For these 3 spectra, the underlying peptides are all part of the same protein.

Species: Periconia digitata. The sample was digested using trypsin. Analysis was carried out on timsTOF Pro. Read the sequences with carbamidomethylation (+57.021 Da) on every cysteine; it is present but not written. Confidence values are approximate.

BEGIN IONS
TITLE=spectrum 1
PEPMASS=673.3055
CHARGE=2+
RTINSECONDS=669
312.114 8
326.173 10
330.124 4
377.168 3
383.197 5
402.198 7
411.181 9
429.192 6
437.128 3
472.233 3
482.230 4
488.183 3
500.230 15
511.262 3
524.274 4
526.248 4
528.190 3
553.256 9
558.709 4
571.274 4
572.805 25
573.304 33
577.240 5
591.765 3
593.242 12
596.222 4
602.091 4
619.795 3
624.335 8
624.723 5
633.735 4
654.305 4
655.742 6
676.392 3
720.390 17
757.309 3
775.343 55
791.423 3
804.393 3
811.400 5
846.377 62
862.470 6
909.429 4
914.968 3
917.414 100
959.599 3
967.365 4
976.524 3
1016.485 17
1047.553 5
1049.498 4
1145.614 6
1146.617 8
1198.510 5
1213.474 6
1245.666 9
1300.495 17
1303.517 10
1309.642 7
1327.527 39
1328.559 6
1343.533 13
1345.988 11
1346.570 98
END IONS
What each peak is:
377.168 → y3
577.240 → y5
775.343 → y7
846.377 → y8
917.414 → y9
1016.485 → y10
330.124 → b3
429.192 → b4
500.230 → b5
571.274 → b6
312.114 → b3-18
411.181 → b4-18
482.230 → b5-18
553.256 → b6-18
654.305 → b7-18
472.233 → a5
528.190 → PAEDD internal
Best hit: EAEVAATPAEDDK, 0.99

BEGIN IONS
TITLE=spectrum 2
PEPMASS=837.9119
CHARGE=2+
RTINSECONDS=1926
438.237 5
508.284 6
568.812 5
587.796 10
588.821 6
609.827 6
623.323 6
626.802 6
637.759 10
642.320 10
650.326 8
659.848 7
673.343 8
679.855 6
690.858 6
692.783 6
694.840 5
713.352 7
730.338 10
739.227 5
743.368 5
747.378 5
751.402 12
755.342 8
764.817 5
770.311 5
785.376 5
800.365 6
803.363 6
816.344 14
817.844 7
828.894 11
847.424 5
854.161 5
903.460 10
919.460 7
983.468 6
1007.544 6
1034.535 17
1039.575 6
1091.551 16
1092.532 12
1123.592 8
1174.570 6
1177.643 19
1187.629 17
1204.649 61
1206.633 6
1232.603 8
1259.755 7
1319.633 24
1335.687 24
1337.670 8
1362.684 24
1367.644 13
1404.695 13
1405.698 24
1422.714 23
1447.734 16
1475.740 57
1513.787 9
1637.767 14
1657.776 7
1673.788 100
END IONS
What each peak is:
755.342 → y7
508.284 → b5
1034.535 → b10
1091.551 → b11
1204.649 → b12
1335.687 → b13
1422.714 → b14
747.378 → b15(2+)
903.460 → b9-17
1187.629 → b12-17
1404.695 → b14-18
1405.698 → b14-17
1475.740 → b15-18
Best hit: GLTHVQNGLNGLMSAY, 0.99

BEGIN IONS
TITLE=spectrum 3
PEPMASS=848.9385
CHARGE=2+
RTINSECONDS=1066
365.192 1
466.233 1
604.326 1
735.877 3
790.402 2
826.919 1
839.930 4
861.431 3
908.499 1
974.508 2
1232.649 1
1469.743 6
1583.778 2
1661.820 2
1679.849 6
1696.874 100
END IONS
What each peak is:
604.326 → y6
790.402 → y8
861.431 → y9
974.508 → y10
1469.743 → y15
1583.778 → y16
365.192 → b3
466.233 → b4
839.930 → prec-18(2+)
1696.874 → prec
Best hit: INHTASVLAGESGALEK, 0.99

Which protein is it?
HMG box domain-containing protein (PDIGIT_LOCUS12421, A0A9W4UPV2).

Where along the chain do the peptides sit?
GLTHVQNGLNGLMSAY (43-58), INHTASVLAGESGALEK (59-75), EAEVAATPAEDDK (314-326).

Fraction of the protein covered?
Residues covered: 46; residues in the protein: 369; coverage: 12%.